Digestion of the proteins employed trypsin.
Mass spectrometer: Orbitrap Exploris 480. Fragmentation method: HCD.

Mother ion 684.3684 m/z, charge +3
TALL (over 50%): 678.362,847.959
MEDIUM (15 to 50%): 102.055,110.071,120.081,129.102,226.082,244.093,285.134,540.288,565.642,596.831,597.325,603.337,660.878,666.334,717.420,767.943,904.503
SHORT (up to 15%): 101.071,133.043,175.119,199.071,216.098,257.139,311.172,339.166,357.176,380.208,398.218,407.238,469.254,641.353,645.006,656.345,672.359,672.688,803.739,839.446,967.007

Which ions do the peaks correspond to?
175.119 = y1 +R, 407.238 = y7(2+), 540.288 = y9(2+) +HE, 596.831 = y10(2+) +L, 660.878 = y11(2+) +K, 717.420 = y12(2+) +L, 767.943 = y13(2+) +T, 847.959 = y14(2+) +C(+57.02), 565.642 = y14(3+), 904.503 = y15(2+) +I, 603.337 = y15(3+), 641.353 = y16(3+) +N, 244.093 = b2 +EN, 357.176 = b3 +I, 839.446 = y14-NH3(2+), 226.082 = b2-H2O, 339.166 = b3-H2O, 102.055 = a1, 216.098 = a2, 678.362 = precursor-H2O(3+), 110.071 = imm. H, 133.043 = imm. C(cam)

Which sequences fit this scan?
ENIC(+57.02)TLKLHENIARPSR [high]